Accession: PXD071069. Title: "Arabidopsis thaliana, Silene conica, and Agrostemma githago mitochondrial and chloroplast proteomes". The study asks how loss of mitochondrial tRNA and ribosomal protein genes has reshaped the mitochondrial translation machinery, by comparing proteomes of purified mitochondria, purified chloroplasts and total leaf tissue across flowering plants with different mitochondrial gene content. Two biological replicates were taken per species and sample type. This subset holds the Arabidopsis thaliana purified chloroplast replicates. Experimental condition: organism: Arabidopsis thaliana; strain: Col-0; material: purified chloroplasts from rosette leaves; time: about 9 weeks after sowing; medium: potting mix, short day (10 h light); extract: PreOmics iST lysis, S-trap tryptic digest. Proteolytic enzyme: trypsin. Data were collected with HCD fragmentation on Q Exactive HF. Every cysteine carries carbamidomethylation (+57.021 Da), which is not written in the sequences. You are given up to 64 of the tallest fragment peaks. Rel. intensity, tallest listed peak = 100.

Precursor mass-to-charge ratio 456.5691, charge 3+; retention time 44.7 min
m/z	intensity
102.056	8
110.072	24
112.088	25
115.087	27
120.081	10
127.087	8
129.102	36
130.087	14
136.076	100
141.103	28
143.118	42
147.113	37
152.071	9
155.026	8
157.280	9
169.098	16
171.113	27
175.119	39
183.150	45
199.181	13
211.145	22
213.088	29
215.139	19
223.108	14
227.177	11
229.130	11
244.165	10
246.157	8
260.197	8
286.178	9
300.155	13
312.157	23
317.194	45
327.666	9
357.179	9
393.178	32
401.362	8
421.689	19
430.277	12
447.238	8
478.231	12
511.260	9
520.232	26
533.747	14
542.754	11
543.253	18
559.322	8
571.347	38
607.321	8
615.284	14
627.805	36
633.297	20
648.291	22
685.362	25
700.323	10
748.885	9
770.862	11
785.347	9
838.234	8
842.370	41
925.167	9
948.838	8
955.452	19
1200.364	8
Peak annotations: 175.119 (y1) | 520.232 (y4) | 648.291 (y5) | 785.347 (y6) | 393.178 (y6^2) | 842.370 (y7) | 421.689 (y7^2) | 955.452 (y8) | 478.231 (y8^2) | 542.754 (y9^2) | 627.805 (y11^2) | 171.113 (b2) | 533.747 (y9-18^2) | 143.118 (a2) | 300.155 (internal GLE) | 102.056 (imm E) | 110.072 (imm H) | 112.088 (imm R-17)
Best candidate: IGLELGHQGQCR
Confidence: probable
Chemical formula: C56H94N20O18S; Precursor mass error: +5.8 ppm; Matched intensity: 34%; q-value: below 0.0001; Precursor neutral mass: 1366.685 Da; Order taken from the database: G9-C11